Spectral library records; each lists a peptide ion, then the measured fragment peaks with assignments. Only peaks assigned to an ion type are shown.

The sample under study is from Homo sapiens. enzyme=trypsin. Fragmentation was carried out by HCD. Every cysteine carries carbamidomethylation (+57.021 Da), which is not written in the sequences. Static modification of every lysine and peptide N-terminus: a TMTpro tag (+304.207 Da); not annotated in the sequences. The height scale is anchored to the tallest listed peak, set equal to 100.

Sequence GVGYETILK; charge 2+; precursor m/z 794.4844
136.0755 6 immonium Y
305.2148 33 cleaved tag
362.2366 53 b_1+
433.3094 29 a_2+
451.3206 100 y_1+
461.3049 47 b_2+
518.3258 35 b_3+
564.4043 78 y_2+
653.3951 26 a_4+
677.4881 28 y_3+
681.3893 43 b_4+
778.5353 40 y_4+
782.4368 15 a_5+
785.4805 7 precursor-H2O++
810.4302 69 b_5+
883.4843 12 a_6+
893.4682 25 b_6-H2O+
907.5774 23 y_5+
911.4794 96 b_6+
996.5677 24 a_7+
1006.5522 26 b_7-H2O+
1024.5627 76 b_7+
1070.6445 11 y_6+
1109.6444 5 y_7-H2O+
1127.6611 29 y_7+
1137.6469 52 b_8+
1226.7377 9 y_8+
Match confidence: 99%

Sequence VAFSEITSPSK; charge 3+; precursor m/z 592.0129
120.0806 18 immonium F
157.0969 11 internal SP-CO
185.0918 6 internal SP
199.0711 8 internal SE-H2O
217.0812 6 internal SE
305.2148 14 cleaved tag
318.2060 31 y_3++
376.2893 5 a_1+
404.2831 26 b_1+
451.3205 46 y_1+
475.3204 31 b_2+
520.3432 4 y_2-H2O+
538.3524 47 y_2+
594.3923 6 a_3+
622.3874 31 b_3+
635.4047 68 y_3+
691.4086 21 b_4-H2O+
709.4188 28 b_4+
722.4370 21 y_4+
810.4658 15 a_5+
820.4504 12 b_5-H2O+
823.4813 14 y_5+
838.4619 100 b_5+
951.5455 8 b_6+
1034.5885 5 b_7-H2O+
Match confidence: 99%

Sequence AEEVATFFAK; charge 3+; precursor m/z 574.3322
120.0803 100 immonium F
155.0813 6 internal AT-H2O
173.0919 2 internal AT
191.1177 3 internal FA-CO
219.1124 2 internal FA
221.1282 8 internal TF-CO
231.1128 1 internal TF-H2O
249.1230 3 internal TF
267.1490 5 internal FF-CO
295.1434 2 internal FF
305.2162 6 cleaved tag
376.2541 6 b_1+
451.3226 30 y_1+
505.2966 10 b_2+
522.3594 44 y_2+
606.3458 4 a_3+
616.3292 1 b_3-H2O+
634.3388 64 b_3+
669.4276 28 y_3+
705.4124 5 a_4+
715.3972 2 b_4-H2O+
733.4068 34 b_4+
776.4496 1 a_5+
804.4441 20 b_5+
816.4963 5 y_4+
877.4976 1 a_6+
887.4813 29 b_6-H2O+
905.4916 11 b_6+
917.5439 2 y_5+
1034.5491 2 b_7-H2O+
Match confidence: 99%

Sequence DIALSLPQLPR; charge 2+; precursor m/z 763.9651
112.0869 6 immonium R-NH3
175.1186 15 y_1+
198.1234 5 internal PQ-CO
226.1183 35 internal PQ
255.1448 31 y_2-NH3+
272.1714 31 y_2+
305.2158 8 cleaved tag
339.2022 30 internal LPQ
368.2285 12 y_3-NH3+
385.2562 9 y_3+
420.2422 55 b_1+
505.3341 5 a_2+
533.3264 18 b_2+
593.3392 19 y_5-NH3+
604.3627 32 b_3+
610.3655 40 y_5+
717.4475 26 b_4+
723.4490 15 y_6+
754.9612 5 precursor-H2O++
786.4684 26 b_5-H2O+
804.4784 38 b_5+
810.4811 24 y_7+
889.5657 5 a_6+
899.5515 25 b_6-H2O+
917.5624 27 b_6+
923.5647 19 y_8+
994.6016 29 y_9+
1107.6854 100 y_10+
1142.6763 7 b_8+
Match confidence: 99%